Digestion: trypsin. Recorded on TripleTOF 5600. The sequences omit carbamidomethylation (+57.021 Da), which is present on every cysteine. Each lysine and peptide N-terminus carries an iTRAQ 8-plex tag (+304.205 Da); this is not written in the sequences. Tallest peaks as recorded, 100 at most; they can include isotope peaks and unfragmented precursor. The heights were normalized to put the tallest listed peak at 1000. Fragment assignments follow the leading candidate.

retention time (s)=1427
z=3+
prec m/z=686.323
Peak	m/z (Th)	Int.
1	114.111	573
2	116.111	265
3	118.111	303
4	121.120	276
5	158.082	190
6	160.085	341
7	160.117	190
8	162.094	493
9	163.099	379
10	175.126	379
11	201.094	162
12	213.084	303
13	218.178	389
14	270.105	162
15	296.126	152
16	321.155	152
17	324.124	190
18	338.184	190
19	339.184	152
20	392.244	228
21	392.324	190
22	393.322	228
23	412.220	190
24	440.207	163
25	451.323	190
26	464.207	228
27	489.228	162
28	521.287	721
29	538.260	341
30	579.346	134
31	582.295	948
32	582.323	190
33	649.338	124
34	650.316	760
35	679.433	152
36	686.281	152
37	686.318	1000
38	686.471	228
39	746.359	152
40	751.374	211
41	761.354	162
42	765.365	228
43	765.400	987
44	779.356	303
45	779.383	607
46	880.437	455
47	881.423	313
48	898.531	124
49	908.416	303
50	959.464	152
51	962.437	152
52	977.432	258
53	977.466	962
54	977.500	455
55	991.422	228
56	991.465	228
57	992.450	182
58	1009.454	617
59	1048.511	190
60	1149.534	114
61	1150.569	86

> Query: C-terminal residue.
R, that is, arginine.

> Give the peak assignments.
y_2 +YR 338.184
y_4 +AE 538.260
y_7 +GAV 765.400
y_9 +PD 977.466
y_10 +A 1048.511
y_11 +T 1149.534
b_1 +S 392.244
b_2 +E 521.287
b_4 +EE 779.383
b_5 +E 908.416
b_6 +T 1009.454
y_2-NH3 321.155
y_9-H2O 959.464
b_4-H2O 761.354
b_6-H2O 991.465
a_4 751.374
tag reporter 114.111
tag reporter 116.111
tag reporter 118.111
tag reporter 121.120

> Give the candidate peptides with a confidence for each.
SEEEETAPDGAVAEYR
Conf.: 99%

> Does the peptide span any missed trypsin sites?
No.

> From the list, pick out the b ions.
b1, b2, b4, b5 and b6.

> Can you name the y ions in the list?
y2, y4, y7, y9, y10 and y11.